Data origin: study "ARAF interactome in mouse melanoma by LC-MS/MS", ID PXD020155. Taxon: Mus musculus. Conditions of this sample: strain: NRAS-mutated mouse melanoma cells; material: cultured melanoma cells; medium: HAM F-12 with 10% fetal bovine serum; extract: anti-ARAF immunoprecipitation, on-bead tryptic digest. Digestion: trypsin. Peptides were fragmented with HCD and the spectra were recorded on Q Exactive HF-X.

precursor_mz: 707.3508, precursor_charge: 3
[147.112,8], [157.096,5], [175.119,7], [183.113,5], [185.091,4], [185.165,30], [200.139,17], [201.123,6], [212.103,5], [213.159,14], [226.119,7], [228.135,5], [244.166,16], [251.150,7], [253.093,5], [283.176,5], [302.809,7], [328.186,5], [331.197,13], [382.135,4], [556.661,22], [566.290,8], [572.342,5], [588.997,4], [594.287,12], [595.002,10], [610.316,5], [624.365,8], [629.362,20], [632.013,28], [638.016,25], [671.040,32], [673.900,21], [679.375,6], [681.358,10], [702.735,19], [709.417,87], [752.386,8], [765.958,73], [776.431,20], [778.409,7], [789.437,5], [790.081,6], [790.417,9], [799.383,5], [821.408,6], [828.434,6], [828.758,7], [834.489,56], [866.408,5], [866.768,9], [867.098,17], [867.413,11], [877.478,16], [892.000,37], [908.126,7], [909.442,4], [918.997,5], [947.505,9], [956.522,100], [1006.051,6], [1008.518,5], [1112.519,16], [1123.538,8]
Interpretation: IPGSPSAAASSADMTFGGLASPK [very strong, 99%]
Mods: none | Matched intensity: 17% | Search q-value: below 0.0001 | From protein: E3 ubiquitin-protein ligase MYCBP2 (Mycbp2, Q7TPH6) | Precursor neutral mass: 2119.031 Da | Stretches of unproven order: I1-A7, S10-A12, G18-A20
Marked peaks:
y1+	147.112
y3-H2O++	157.096
y2+	244.166
y3+	331.197
y6+	572.342
b7+	610.316
y7+	629.362
b8+	681.358
b9+	752.386
y8+	776.431
b10-H2O+	821.408
y9+	877.478
y10+	1008.518
b13+	1112.519
y11+	1123.538